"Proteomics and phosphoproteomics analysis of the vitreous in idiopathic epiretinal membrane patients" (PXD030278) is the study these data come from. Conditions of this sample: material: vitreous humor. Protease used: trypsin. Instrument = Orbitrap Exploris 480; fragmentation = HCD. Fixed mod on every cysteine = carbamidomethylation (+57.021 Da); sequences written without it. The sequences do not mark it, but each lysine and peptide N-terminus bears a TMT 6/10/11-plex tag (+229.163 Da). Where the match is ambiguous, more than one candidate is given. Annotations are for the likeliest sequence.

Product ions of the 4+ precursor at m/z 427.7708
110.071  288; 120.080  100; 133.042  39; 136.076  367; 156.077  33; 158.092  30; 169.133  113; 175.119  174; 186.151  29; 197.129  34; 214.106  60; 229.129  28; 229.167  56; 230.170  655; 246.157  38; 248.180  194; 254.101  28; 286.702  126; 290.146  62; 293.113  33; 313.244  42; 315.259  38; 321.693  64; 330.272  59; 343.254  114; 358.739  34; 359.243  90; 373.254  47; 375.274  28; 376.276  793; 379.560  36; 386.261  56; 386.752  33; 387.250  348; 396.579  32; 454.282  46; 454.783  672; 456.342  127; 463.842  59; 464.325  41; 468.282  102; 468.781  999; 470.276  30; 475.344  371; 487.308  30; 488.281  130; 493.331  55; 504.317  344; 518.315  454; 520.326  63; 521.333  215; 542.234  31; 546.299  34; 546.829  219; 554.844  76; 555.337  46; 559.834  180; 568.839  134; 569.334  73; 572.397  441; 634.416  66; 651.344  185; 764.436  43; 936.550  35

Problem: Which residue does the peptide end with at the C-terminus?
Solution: Lysine, K.

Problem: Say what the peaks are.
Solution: 136.076 = Imm-Y; 169.133 = int PV-CO; 197.129 = int PV; 230.170 = tag ion; 286.702 = y3(2+); 358.739 = b2(2+); 376.276 = y1; 387.250 = b3(2+); 468.781 = b4(2+); 475.344 = y2; 518.315 = b5(2+); 559.834 = b6-H2O(2+); 568.839 = b6(2+); 572.397 = y3; 936.550 = b4

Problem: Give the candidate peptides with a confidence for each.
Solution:
- EKGYVTPVK	0.99

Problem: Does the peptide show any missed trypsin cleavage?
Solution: 1: after K2.

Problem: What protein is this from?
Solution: Procathepsin L (CTSL, P07711), residues 122 to 130; number of other genes with the same peptide: 1.